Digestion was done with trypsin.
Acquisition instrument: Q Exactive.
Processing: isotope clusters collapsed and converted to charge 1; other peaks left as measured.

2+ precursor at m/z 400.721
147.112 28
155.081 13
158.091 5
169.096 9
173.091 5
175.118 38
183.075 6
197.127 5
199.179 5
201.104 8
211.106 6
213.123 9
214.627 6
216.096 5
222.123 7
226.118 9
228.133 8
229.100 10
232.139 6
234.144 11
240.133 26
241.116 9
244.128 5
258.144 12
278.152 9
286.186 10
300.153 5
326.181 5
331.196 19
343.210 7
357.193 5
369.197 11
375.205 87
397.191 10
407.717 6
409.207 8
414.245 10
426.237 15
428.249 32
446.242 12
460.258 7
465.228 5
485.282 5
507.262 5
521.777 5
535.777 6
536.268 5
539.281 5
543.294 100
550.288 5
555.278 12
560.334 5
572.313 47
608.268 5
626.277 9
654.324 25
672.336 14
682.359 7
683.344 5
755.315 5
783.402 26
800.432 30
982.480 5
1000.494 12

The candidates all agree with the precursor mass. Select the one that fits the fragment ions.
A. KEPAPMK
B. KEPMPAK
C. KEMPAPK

A
Number of matched b and y ions: 9 for A, 6 for B and 5 for C.

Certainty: 0.99
Assigned peaks:
| m/z | ion |
|---|---|
| 543.294 | y5 |
| 375.205 | y3 |
| 800.432 | parent |
| 147.112 | y1 |
| 240.133 | b2-H2O |
| 654.324 | b6 |
| 426.237 | b4 |
| 672.336 | y6 |
| 258.144 | b2 |
| 446.242 | y4 |
| 229.100 | internal PM |
| 397.191 | internal PAPM |
| 278.152 | y2 |
| 241.116 | b2-NH3 |
| 169.096 | internal PA |
| 201.104 | internal PM-CO |
| 409.207 | b4-NH3 |
| 357.193 | y3-H2O |